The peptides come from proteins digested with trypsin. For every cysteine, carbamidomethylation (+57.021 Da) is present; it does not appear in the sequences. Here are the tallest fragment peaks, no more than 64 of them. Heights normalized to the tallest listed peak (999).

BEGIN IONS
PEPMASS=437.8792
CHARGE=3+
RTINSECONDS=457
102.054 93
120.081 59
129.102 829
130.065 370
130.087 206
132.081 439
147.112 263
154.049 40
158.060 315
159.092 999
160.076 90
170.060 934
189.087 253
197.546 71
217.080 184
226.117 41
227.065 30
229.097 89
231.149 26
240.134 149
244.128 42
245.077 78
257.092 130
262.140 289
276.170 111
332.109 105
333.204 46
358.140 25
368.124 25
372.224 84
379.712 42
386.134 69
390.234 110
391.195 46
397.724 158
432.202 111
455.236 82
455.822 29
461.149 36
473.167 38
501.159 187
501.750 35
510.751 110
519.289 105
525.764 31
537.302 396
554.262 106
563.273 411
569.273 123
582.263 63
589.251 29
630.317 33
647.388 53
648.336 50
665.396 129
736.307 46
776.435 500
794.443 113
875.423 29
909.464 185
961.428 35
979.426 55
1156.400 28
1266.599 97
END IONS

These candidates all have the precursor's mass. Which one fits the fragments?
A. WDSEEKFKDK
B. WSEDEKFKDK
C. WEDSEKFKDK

Choice B, WSEDEKFKDK. A count of matched b and y ions gives 9 for A, 11 for B and 9 for C.

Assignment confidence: near certain, 99%
Fragment ions: 147.11 = y1, 262.14 = y2, 390.23 = y3, 537.30 = y4, 665.40 = y5, 333.20 = y5^2, 794.44 = y6, 397.72 = y6^2, 909.46 = y7, 455.24 = y7^2, 563.27 = y9^2, 129.10 = y1-18, 130.09 = y1-17, 244.13 = y2-18, 372.22 = y3-18, 519.29 = y4-18, 647.39 = y5-18, 776.44 = y6-18, 510.75 = y8-18^2, 432.20 = prec-17^3, 189.09 = internal-SE-28, 217.08 = internal-SE, 227.07 = internal-ED-18, 245.08 = internal-ED, 276.17 = internal-KF, 332.11 = internal-SED, 391.20 = internal-FKD, 461.15 = internal-SEDE, 102.05 = imm. E, 120.08 = imm. F, 159.09 = imm. W